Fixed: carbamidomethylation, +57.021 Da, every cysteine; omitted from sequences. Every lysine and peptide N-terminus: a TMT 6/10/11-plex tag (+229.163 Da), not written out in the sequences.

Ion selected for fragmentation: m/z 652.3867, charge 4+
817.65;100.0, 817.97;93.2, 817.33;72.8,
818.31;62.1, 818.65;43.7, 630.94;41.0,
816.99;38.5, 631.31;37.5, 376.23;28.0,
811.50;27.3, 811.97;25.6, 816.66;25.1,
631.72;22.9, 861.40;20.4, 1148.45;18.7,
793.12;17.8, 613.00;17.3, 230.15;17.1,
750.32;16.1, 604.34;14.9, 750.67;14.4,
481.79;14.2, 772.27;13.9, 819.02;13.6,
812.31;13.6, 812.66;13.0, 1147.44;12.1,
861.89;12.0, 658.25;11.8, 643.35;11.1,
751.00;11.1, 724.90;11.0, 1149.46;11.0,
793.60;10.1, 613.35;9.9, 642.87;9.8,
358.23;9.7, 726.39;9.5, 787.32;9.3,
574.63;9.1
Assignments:
- y1 +K, 376.23
- y4²⁺ +TQK, 481.79
- y6²⁺ +KE, 724.90
- y8²⁺ +SV, 817.65
- y9²⁺ +S, 861.89
- y9³⁺, 574.63
- y14³⁺, 750.67
- b4, 658.25
- b5 +N, 772.27
- b1 or y1-H2O, 358.23
Best candidate: QGQDNLSSVKETQKK (confident, 99%)
Elemental formula: C101[13C]16H200N26[15N]4O35
Theoretical neutral mass: 2605.5211 Da
Precursor mass error: -1.3 ppm
Protein: Endoplasmic reticulum resident protein 29 (ERP29, P30040)
Protein positions: 183-197
Species: Homo sapiens

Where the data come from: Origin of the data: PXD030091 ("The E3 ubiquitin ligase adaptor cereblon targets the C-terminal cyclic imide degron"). The study covers Homo sapiens and Bos taurus. Proteins were subjected to digestion with trypsin. The instrument in this experiment was Orbitrap Fusion Lumos; ions were fragmented by CID. The fragment scans are low resolution (about ±0.5 m/z).